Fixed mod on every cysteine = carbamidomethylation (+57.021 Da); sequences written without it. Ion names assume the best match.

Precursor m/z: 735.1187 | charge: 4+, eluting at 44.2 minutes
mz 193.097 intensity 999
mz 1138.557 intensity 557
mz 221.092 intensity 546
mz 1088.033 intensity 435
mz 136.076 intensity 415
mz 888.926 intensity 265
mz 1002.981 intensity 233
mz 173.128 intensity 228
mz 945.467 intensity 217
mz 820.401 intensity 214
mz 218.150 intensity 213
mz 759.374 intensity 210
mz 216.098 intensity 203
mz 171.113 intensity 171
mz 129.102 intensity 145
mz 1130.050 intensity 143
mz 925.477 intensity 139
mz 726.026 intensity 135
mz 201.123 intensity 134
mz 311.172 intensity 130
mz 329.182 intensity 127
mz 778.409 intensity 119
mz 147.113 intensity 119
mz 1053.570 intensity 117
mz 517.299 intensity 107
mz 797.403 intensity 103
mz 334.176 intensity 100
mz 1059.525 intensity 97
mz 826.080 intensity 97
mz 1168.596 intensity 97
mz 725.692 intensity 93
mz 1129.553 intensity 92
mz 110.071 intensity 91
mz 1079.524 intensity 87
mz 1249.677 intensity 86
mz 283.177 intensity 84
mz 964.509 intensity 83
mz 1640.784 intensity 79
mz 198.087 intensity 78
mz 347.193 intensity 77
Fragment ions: 193.097: a2; 1138.557: y20++; 221.092: b2; 1088.033: y19++; 136.076: immonium Y; 888.926: y15++; 1002.981: y17++; 945.467: y16++; 820.401: y14++; 218.150: y2; 759.374: y20+++; 216.098: GAS internal; 171.113: LG internal; 129.102: y1-H2O; 1130.050: y20-NH3++; 925.477: y8; 726.026: y19+++ isotope; 201.123: y2-NH3; 329.182: y3-H2O; 778.409: y7; 147.113: y1; 1053.570: y9; 517.299: y5; 334.176: b3; 1059.525: y18++; 826.080: y22+++; 1168.596: y10; 725.692: y19+++; 1129.553: y20-H2O++; 110.071: immonium H; 1079.524: y19-NH3++; 198.087: GAS-H2O internal; 347.193: y3
Peptide candidates:
- GYLGASLTGLDLHYNGHDKFNFGLEAK (confident)
Modifications: none | Elemental formula: C134H197N35O40 | Mass error: -0.0 ppm | Explained intensity: 90% | Cleavages seen: 18 of 26 | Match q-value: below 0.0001 | Protein match: Outer membrane protein beta-barrel domain-containing protein (PIOMA14_I_0514, A0A0S3UI58) | Protein positions: 27-53 | Organism: Prevotella intermedia | Neutral mass: 2936.446 Da

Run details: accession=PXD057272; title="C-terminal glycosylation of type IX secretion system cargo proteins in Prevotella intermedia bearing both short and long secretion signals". The sample was taken from Prevotella intermedia ATCC 25611 = DSM 20706. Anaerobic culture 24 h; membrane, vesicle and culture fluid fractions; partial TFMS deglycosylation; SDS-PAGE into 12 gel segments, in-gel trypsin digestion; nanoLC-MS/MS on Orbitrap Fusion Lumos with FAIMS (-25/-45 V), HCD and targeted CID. Conditions of this sample: strain: ATCC 25611; medium: brain-heart infusion and tryptic soy broth with hemin, vitamin K and cysteine; time: 24 h growth. Proteins were proteolysed with trypsin. Which instrument? Orbitrap Fusion Lumos.